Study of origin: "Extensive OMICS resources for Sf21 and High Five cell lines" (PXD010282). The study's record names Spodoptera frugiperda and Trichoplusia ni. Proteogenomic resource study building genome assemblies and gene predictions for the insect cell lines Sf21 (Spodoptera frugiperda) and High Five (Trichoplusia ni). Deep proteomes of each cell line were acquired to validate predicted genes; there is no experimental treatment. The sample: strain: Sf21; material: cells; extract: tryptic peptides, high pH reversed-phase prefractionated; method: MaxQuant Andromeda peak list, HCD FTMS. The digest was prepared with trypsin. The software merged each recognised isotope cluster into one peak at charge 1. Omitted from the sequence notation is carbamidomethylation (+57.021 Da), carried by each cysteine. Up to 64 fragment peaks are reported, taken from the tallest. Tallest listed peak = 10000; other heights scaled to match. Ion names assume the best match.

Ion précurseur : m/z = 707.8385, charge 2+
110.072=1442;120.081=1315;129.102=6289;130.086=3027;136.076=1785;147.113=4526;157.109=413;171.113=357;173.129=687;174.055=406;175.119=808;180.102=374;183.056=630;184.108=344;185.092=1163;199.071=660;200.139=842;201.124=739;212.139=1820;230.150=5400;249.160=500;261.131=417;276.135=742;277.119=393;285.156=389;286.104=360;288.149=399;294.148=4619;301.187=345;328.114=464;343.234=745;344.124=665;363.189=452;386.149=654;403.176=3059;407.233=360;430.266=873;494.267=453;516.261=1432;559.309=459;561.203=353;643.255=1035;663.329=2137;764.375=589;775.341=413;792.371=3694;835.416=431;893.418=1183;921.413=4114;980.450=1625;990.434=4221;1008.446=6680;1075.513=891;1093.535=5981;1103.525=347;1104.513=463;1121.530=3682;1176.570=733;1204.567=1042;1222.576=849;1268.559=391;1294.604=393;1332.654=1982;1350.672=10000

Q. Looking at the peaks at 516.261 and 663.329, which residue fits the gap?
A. gap=147.068; residue=phenylalanine (F); residue mass=147.068

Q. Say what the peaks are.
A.
imm(F)	120.08
y1-18	129.10
y1-17	130.09
y1	147.11
internal SI-28	173.13
internal SI	201.12
y2-64	230.15
y2-18	276.14
y2-17	277.12
b2	288.15
y2	294.15
y3-64	343.23
b3-17	386.15
b3	403.18
y3	407.23
y4-64	430.27
y4	494.27
b4	516.26
y5-64	559.31
b5	663.33
a6	764.38
b6-17	775.34
b6	792.37
y7-64	835.42
a7	893.42
b7	921.41
a8	980.45
b8-18	990.43
b8	1008.45
a9	1093.54
b9-18	1103.53
b9-17	1104.51
b9	1121.53
b10-64	1204.57
b10	1268.56

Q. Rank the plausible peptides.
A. RMDIFEESIM[+15.9949]K, probability 99%